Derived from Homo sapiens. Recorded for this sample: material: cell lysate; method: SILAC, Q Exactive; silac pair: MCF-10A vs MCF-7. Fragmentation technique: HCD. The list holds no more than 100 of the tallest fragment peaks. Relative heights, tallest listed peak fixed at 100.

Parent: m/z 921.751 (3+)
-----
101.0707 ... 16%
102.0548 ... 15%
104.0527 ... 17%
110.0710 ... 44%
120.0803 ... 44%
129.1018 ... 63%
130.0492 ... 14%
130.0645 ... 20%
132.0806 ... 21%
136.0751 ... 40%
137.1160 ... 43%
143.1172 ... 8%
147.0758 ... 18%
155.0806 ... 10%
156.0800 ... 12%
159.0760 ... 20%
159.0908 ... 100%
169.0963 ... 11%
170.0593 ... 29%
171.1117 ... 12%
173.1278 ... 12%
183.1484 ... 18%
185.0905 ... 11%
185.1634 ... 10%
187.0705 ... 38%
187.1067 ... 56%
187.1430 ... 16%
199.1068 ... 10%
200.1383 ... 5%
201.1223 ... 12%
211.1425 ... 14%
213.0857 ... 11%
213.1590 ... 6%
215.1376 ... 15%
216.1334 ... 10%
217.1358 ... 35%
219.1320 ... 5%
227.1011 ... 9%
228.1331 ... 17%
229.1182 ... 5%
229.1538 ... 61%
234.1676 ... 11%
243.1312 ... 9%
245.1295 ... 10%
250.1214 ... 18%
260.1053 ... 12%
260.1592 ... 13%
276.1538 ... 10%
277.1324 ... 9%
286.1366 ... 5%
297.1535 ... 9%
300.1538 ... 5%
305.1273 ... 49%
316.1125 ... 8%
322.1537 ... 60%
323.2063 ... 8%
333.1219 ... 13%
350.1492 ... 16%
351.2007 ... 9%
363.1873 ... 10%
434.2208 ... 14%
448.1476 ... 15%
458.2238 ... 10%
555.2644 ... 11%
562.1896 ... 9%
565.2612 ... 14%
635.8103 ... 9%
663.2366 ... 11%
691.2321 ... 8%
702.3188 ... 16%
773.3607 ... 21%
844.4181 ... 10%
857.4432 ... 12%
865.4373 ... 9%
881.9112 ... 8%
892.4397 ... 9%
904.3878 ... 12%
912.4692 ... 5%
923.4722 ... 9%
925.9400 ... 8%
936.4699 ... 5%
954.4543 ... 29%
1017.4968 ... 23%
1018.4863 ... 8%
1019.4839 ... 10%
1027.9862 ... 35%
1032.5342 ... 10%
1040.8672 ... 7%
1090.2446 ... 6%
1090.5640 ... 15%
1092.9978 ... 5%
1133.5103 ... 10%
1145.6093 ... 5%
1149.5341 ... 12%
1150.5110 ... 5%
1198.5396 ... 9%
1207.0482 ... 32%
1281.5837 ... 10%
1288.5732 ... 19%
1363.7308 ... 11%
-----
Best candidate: WYDNEFGYSNRVVDLMAHMASKE with an M+1 precursor (prob. 90%)
Modifications: none | Calculated monoisotopic mass: 2761.2265 Da | Bond coverage: 15 of 22 | Protein: Glyceraldehyde-3-phosphate dehydrogenase (GAPDH, P04406) | Protein positions: 313-335 | Species: Homo sapiens | Order not shown by the fragments: N4-E5, S9-D14, K22-E23
Fragment assignments:
Imm-W	159.0908
a2	322.1537
Imm-F	120.0803
Imm-H	110.0710
Imm-Y	136.0751
y18^2	1027.9862
y21^2	1207.0482
y17^2	954.4543
y9	1017.4968
y7	773.3607
y22^2	1288.5732
Imm-M	104.0527
y6	702.3188
b2	350.1492
Imm-E	102.0548
y1-H2O	130.0492
y5	565.2612
y4	434.2208
y20^2	1149.5341
y8	904.3878
y2	276.1538
y15^2	844.4181
y3	363.1873
y18-NH3^2	1019.4839
y21-NH3^2	1198.5396
b4-NH3	562.1896
y16^2	925.9400
b5-NH3	691.2321